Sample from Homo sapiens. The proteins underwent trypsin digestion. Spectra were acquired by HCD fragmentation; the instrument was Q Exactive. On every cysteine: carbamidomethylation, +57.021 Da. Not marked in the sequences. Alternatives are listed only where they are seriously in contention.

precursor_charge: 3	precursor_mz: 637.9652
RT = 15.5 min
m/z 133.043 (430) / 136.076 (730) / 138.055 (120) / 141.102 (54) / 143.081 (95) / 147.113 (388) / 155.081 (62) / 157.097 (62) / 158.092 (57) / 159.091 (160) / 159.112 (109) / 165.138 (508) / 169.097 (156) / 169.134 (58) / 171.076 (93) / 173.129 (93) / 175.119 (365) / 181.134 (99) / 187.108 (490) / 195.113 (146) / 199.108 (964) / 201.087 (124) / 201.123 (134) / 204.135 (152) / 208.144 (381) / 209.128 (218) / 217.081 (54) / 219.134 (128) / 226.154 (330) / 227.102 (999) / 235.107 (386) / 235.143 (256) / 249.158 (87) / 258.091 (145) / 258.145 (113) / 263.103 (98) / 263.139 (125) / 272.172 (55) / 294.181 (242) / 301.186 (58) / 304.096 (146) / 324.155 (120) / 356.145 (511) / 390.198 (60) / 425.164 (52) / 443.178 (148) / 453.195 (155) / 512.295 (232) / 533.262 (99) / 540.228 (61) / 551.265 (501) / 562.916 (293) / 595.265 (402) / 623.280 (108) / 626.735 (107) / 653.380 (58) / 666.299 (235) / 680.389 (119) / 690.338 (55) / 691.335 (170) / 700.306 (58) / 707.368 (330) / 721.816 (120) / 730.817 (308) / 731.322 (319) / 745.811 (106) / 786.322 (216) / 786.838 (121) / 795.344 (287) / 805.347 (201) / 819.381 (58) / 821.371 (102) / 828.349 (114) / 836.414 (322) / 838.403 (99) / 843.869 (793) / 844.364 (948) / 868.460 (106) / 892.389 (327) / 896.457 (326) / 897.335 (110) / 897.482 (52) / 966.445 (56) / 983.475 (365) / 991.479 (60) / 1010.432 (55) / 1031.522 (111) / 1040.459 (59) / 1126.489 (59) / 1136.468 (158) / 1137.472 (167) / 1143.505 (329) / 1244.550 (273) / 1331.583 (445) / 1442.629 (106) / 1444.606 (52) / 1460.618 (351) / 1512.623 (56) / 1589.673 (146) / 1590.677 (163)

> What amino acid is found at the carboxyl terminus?
K (lysine).

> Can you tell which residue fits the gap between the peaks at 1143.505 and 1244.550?
A difference of 101.045 is observed; it matches threonine (T), residue mass 101.048.

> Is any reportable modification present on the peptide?
No, nothing to report.

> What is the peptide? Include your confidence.
KPPEESTCFERPCFK, probability 99%

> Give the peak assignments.
147.11 (y1 +K) | 294.18 (y2 +F) | 551.27 (y4 +PC) | 707.37 (y5 +R) | 836.41 (y6 +E) | 983.48 (y7 +F) | 1143.51 (y8 +C) | 1244.55 (y9 +T) | 1331.58 (y10 +S) | 666.30 (y10(2+)) | 1460.62 (y11 +E) | 730.82 (y11(2+)) | 1589.67 (y12 +E) | 795.34 (y12(2+)) | 843.87 (y13(2+) +P) | 562.92 (y13(3+)) | 892.39 (y14(2+) +P) | 595.27 (y14(3+)) | 226.15 (b2 +KP) | 690.34 (y5-NH3) | 819.38 (y6-NH3) | 966.45 (y7-NH3) | 1126.49 (y8-NH3) | 1442.63 (y11-H2O) | 721.82 (y11-H2O(2+)) | 786.32 (y12-H2O(2+)) | 208.14 (b2-H2O) | 209.13 (b2-NH3) | 324.16 (internal-PPE) | 356.15 (internal-PEE) | 443.18 (internal-PEES) | 453.20 (internal-PPEE) | 540.23 (internal-PPEES) | 133.04 (Imm-C(cam)) | 731.32 (y11(2+) isotope) | 844.36 (y13(2+) isotope) | 1590.68 (y12 isotope)